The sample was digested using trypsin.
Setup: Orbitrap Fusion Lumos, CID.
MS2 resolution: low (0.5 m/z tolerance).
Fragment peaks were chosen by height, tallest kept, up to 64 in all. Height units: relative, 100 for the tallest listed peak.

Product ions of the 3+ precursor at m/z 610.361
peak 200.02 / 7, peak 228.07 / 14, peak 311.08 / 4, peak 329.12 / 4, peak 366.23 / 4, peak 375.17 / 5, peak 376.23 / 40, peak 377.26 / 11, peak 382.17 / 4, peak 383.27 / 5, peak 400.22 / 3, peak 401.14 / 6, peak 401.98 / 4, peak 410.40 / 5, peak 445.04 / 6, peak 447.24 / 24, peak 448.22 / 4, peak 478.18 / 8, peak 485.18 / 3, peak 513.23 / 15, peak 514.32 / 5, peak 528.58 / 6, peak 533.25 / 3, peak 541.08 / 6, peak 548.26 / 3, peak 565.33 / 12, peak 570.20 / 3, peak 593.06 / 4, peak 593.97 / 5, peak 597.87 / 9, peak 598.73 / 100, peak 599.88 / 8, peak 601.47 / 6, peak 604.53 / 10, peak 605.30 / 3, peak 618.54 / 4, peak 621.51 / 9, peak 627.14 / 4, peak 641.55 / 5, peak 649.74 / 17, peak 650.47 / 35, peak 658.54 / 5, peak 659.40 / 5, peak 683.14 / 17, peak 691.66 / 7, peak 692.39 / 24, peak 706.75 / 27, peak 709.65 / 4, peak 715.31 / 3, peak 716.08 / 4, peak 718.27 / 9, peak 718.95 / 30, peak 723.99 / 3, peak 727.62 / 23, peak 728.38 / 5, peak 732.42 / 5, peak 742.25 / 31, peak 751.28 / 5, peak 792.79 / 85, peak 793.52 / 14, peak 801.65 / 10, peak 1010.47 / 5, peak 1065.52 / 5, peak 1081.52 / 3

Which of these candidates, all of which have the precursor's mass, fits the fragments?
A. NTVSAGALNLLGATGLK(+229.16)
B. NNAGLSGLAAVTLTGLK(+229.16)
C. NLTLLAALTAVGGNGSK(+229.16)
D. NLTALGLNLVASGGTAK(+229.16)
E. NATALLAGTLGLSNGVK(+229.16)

D, that is, NLTALGLNLVASGGTAK(+229.16). Counting the matched b and y ions gives 6 for A, 2 for B, 8 for C, 16 for D and 1 for E.

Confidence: secure
Annotated peaks: a_2 (200.02), b_2 (228.07), b_3-H2O (311.08), b_3 (329.12), y_6++ (375.17), y_1 (376.23), y_1 iso1 (377.26), b_4-H2O (382.17), b_4 (400.22), y_2 (447.24), y_2 iso1 (448.22), b_5 (513.23), b_5 iso1 (514.32), y_3 (548.26), y_10-NH3++ or y_10-H2O++ (565.33), b_6 (570.20), parent-H2O+++ (604.53), y_11-H2O++ (621.51), y_12-H2O++ (649.74), y_13++ (715.31), b_16-H2O++ (718.27), b_16++ (727.62), y_15++ (801.65)